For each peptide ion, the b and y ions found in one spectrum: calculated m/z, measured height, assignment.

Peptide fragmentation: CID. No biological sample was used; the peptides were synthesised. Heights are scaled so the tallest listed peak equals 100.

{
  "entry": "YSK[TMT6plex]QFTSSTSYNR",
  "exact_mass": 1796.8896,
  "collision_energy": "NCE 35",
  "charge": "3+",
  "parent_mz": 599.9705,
  "masses": [915.417, 814.369, 579.803, 727.337, 442.247, 539.257, 640.305, 492.771, 774.404, 452.225, 736.419, 368.713, 1062.485, 536.287, 608.361, 812.396, 531.746, 817.920, 883.488, 289.162, 458.212, 630.327, 755.375, 251.103, 175.119, 304.684, 673.843, 364.172, 407.688, 984.535],
  "heights": [100, 87, 79, 48, 41, 41, 39, 29, 25, 19, 16, 15, 15, 14, 14, 13, 9, 9, 7, 6, 6, 6, 6, 5, 3, 3, 3, 2, 1, 1],
  "label": ["y8", "y7", "b8 2+", "y6", "b5 2+", "y4", "y5", "b6 2+", "y11 2+", "y3", "b4", "b4 2+", "y9", "b7 2+", "b3", "b12 2+", "y9 2+", "y12 2+", "b5", "y2", "y8 2+", "b9 2+", "b11 2+", "b2", "y1", "b3 2+", "b10 2+", "y6 2+", "y7 2+", "b6"]
}

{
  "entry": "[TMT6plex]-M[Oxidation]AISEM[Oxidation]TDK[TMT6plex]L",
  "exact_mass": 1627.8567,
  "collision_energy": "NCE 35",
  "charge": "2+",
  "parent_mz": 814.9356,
  "masses": [489.360, 1140.511, 749.388, 1068.544, 561.327, 626.836, 777.401, 1252.666, 705.434, 852.470, 377.206, 448.243, 604.387, 1181.629, 648.359, 981.512, 924.437, 534.776, 1025.484, 491.260],
  "heights": [100, 50, 40, 26, 22, 18, 11, 10, 9, 9, 8, 8, 8, 7, 5, 4, 3, 2, 2, 1],
  "label": ["y2", "b8", "b9 2+", "y7", "b3", "y9 2+", "b5", "y9", "y4", "y5", "b1", "b2", "y3", "y8", "b4", "y6", "b6", "y7 2+", "b7", "y6 2+"]
}

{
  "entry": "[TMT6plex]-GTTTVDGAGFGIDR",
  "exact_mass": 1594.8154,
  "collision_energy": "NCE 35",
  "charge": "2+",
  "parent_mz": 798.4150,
  "masses": [804.430, 792.400, 1421.711, 590.335, 689.403, 907.427, 932.489, 989.510, 664.341, 489.287, 861.452, 1006.495, 1107.543, 1136.578, 1208.591, 388.239, 1193.600, 1309.638, 287.192, 460.251, 607.320, 1306.684, 735.378, 290.146, 503.751, 554.275],
  "heights": [100, 67, 34, 28, 21, 18, 17, 16, 14, 11, 10, 10, 10, 10, 10, 9, 9, 6, 5, 5, 5, 5, 4, 1, 1, 1],
  "label": ["b6", "y8", "b13", "b4", "b5", "y9", "b8", "b9", "y6", "b3", "b7", "y10", "y11", "b10", "y12", "b2", "b11", "y13", "b1", "y4", "y5", "b12", "y7", "y2", "y10 2+", "y11 2+"]
}

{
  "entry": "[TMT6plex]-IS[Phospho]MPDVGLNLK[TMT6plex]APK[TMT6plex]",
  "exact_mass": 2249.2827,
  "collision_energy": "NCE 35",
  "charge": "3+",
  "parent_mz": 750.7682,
  "masses": [871.026, 805.506, 699.466, 473.328, 376.276, 649.932, 343.254, 544.366, 853.373, 889.488, 738.346, 564.879, 641.293, 952.441, 507.857, 621.421, 901.624, 954.525, 451.315, 510.253, 938.014, 1009.463, 756.979, 1014.708, 237.168, 1128.750, 1241.835, 1122.547, 1236.590, 1298.856, 272.686, 1397.924],
  "heights": [100, 88, 75, 45, 40, 39, 34, 30, 29, 28, 26, 19, 18, 16, 14, 13, 13, 10, 8, 8, 8, 7, 6, 5, 4, 4, 3, 2, 2, 2, 1, 1],
  "label": ["y12 2+", "y11 2+", "y9 2+", "y2", "y1", "y8 2+", "b1", "y3", "b5", "b12 2+", "b4", "y6 2+", "b3", "b6", "y5 2+", "y7 2+", "y4", "y13 2+", "y4 2+", "b2", "b13 2+", "b7", "y10 2+", "y5", "y2 2+", "y6", "y7", "b8", "b9", "y8", "y3 2+", "y9"]
}